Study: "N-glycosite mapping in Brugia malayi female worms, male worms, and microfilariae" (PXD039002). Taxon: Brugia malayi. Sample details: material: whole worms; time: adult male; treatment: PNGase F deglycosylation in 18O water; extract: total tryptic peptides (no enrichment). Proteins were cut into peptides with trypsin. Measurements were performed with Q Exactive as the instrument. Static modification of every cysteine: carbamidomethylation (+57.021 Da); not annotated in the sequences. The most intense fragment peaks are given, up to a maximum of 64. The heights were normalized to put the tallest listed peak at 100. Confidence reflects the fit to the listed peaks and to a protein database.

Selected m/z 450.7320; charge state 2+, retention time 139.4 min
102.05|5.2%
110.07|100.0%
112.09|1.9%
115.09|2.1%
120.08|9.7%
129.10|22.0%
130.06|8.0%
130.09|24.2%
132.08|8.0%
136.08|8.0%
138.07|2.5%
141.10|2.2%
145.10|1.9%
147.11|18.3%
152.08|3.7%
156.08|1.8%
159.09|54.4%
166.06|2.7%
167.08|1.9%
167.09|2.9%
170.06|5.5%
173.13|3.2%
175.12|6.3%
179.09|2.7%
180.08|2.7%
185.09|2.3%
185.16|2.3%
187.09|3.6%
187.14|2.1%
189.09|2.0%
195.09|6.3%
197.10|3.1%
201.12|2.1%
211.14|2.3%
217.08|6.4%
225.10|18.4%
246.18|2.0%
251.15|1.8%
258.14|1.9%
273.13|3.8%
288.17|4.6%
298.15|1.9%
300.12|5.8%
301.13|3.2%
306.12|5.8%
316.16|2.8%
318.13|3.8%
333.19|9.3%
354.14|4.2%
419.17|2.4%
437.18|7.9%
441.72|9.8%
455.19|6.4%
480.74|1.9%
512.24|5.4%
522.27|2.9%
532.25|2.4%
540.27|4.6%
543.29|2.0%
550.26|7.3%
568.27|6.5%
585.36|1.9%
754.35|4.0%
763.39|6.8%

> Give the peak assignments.
147.11 y1 +K
333.19 y2 +W
763.39 y6
225.10 b2 +HS
354.14 b3 +E
455.19 b4 +T
568.27 b5 +L
754.35 b6 +W
129.10 y1-H2O
130.09 y1-NH3
316.16 y2-NH3
437.18 b4-H2O
550.26 b5-H2O
197.10 a2
540.27 a5
441.72 prec-H2O++
189.09 internal-SE-CO
217.08 internal-SE
300.12 internal-SET-H2O
318.13 internal-SET
102.05 imm. E
110.07 imm. H
159.09 imm. W

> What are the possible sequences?
HSETLWK, 99%

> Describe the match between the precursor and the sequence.
Theoretical m/z = 450.7323, thus error = -0.7 ppm.